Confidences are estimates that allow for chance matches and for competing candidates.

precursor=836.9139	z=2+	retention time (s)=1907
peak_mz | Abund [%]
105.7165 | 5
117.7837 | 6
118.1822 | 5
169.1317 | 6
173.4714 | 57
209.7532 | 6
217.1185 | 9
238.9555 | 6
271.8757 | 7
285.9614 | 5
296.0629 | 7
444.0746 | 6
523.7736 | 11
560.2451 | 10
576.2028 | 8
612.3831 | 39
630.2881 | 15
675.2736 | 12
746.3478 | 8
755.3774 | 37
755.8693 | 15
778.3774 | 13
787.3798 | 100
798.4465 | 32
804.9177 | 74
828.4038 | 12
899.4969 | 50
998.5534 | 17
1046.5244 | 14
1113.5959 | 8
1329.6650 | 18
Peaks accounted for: 612.3831 (y5), 798.4465 (y7), 899.4969 (y8), 998.5534 (y9), 1113.5959 (y10), 1329.6650 (y12), 787.3798 (y14++), 560.2451 (b5), 675.2736 (b6), 755.3774 (y14-CH4SO++), 778.3774 (y14-H2O++), 169.1317 (a2), 804.9177 (precursor-CH4SO++), 828.4038 (precursor-NH3++)
Suggested sequence: VPM[Oxidation]TDDVTGEPLVQR
Assignment confidence: near certain, 99%
Also possible: n/a
Molecular formula: C70H117N19O26S | Monoisotopic mass: 1671.8138 Da | Error: -0.3 ppm | Intensity explained: 69% | Protein: Adenylate kinase (adk1, B6JZJ8) | Protein's organism: Schizosaccharomyces japonicus

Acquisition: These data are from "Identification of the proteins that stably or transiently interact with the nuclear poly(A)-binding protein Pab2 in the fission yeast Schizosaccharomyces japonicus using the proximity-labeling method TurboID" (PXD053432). In terms of species, the sample is from Schizosaccharomyces japonicus. Sample conditions: material: vegetative cells; genotype: Pab2-TurboID fusion; treatment: bait: Pab2-TurboID proximity labeling; extract: streptavidin enrichment of biotinylated proteins. The protease used was trypsin. Mass spectrometer Orbitrap Fusion, fragmentation HCD.